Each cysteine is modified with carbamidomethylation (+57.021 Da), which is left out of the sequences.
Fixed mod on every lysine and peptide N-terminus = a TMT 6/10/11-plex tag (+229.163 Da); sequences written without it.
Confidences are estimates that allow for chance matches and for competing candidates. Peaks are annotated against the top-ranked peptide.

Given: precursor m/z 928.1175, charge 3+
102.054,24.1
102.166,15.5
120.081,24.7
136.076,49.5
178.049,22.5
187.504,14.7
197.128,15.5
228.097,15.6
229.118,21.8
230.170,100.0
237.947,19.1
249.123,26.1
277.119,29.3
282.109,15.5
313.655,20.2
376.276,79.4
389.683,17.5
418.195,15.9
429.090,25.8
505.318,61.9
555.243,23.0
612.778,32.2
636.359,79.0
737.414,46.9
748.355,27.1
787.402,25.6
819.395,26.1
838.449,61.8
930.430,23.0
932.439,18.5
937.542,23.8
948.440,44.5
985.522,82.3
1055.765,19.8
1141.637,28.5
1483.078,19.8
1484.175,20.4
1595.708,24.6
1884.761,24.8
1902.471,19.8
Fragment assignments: {"imm(E)": 102.054, "imm(F)": 120.081, "imm(Y)": 136.076, "int. VE": 229.118, "intact tag": 230.170, "int. FT": 249.123, "y1": 376.276, "y2": 505.318, "y3": 636.359, "y4": 737.414, "b5": 748.355, "b6": 819.395, "y5": 838.449, "b7-H2O": 930.430, "b7": 948.440, "y6": 985.522}
Call: W[Dioxidation]GDAGAEYVVESTGNFTTMEK (speculative, 35%)
Precursor neutral mass: 2781.331 Da

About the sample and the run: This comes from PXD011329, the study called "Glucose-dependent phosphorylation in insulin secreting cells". Sampled organism(s): Rattus norvegicus. RIPA lysis, TCEP reduction, iodoacetamide alkylation, methanol/chloroform precipitation, trypsin/LysC digestion, TMT10plex labelling and pooling, TiO2 phosphopeptide enrichment; nano RP-LC MS/MS on an LTQ Orbitrap Elite with C18 PepMap columns. Sample details: strain: INS-1E; material: cell lysate; medium: Krebs-Ringer bicarbonate HEPES buffer; multiplexed conditions: high glucose 16.7 mM and low glucose 2.5 mM at 5, 30 and 60 min. Protease for the digest: trypsin. Instrument of acquisition: LTQ Orbitrap Elite.